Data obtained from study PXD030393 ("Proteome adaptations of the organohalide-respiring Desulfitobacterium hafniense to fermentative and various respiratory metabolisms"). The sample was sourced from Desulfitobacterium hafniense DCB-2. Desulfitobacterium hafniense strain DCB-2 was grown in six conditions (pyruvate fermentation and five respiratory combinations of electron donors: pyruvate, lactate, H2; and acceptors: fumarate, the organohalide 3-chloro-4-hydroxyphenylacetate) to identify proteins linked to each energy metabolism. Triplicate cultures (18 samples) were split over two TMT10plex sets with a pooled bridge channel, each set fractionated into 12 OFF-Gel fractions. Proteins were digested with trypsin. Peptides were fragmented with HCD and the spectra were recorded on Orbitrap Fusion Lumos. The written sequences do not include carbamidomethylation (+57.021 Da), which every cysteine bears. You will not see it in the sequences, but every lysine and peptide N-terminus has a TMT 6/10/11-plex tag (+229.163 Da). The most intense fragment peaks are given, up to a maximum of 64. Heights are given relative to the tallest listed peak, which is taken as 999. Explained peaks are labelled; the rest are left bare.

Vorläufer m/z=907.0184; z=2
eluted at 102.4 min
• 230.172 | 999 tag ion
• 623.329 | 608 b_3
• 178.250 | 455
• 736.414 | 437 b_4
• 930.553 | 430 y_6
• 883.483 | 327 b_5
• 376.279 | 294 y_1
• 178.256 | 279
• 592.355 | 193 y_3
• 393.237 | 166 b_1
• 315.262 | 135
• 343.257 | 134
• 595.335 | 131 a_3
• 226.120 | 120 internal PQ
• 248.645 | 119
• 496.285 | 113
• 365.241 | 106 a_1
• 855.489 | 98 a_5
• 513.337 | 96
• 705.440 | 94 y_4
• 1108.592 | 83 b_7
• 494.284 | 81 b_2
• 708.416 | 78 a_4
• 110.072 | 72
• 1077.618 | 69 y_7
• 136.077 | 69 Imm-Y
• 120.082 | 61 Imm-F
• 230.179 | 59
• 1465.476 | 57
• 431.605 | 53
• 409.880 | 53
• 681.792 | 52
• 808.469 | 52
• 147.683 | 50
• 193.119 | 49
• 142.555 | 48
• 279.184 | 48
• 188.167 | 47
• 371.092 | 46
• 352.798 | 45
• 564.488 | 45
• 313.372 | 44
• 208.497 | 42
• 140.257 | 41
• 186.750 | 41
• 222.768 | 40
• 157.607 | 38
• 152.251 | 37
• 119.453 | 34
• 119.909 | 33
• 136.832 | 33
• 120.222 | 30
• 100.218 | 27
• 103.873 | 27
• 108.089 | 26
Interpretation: YTELFPQISEK, near certain
Formula: C79[13C]8H135N15[15N]2O24; Bonds covered: 8 of 10; Neutral mass: 1812.022 Da